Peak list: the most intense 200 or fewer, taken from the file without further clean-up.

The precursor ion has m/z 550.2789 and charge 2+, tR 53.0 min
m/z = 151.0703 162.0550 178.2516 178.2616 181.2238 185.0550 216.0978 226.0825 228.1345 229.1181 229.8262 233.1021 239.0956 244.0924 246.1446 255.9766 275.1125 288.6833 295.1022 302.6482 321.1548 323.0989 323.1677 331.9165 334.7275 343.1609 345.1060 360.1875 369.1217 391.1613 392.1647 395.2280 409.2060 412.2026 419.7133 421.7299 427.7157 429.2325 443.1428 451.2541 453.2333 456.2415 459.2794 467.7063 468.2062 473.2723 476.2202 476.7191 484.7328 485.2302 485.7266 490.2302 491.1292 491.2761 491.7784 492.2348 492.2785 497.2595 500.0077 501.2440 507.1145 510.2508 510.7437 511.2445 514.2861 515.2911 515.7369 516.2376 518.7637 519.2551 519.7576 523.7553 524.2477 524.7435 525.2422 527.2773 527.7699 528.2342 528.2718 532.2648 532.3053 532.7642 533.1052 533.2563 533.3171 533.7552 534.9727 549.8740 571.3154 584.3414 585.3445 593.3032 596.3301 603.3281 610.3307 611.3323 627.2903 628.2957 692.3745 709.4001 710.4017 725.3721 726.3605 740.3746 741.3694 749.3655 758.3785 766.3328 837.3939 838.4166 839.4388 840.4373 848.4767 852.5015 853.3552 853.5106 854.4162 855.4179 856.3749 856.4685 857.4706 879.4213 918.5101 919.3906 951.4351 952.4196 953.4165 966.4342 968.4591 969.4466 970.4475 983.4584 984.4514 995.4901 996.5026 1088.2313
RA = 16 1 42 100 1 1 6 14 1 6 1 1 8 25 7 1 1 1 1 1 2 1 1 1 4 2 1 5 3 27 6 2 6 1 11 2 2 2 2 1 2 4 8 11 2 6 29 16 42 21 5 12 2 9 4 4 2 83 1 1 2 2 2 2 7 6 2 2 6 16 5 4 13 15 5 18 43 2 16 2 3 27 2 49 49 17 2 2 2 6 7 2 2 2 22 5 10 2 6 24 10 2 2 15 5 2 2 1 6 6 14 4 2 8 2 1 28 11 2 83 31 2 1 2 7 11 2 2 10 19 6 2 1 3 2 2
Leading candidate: NEFVHINNL
P(correct): 99%
Elemental formula: C49H74N14O15 | Monoisotopic mass: 1098.5458 Da | Error: -2.3 ppm | Cleavages seen: 7 of 8 | Precursor neutral mass: 1098.543 Da | Order not fixed by the main ion series: N1-E2
Annotation:
y2: 246.1446
y3: 360.1875
y4: 473.2723
y5: 610.3307
y6: 709.4001
y7: 856.4685
b2: 244.0924
b3: 391.1613
b4: 490.2302
b5: 627.2903
b6: 740.3746
b7: 854.4162
b7^2: 427.7157
b8: 968.4591
b8^2: 484.7328
y2-H2O: 228.1345
y2-NH3: 229.1181
y3-NH3: 343.1609
y4-NH3: 456.2415
y5-NH3: 593.3032
y6-NH3: 692.3745
y7-NH3: 839.4388
b2-H2O: 226.0825
b7-NH3: 837.3939
b8-NH3: 951.4351
b8-NH3^2: 476.2202
a2: 216.0978
b3 iso1: 392.1647
b8-NH3^2 iso1: 476.7191
b8^2 iso1: 485.2302
y5 iso1: 611.3323
b5 iso1: 628.2957
y6 iso1: 710.4017
y7-NH3 iso1: 840.4373
b7 iso1: 855.4179
y7 iso1: 857.4706

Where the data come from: Taxon: Homo sapiens. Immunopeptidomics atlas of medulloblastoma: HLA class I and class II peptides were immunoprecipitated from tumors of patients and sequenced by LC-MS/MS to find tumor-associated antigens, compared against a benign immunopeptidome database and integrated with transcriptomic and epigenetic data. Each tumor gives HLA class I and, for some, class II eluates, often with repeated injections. Sample details: material: brain tumor tissue; clinical group: medulloblastoma; extract: HLA class I immunoprecipitation (W6/32). The samples were not digested with a protease. Spectra were recorded on Orbitrap Fusion Lumos using CID fragmentation.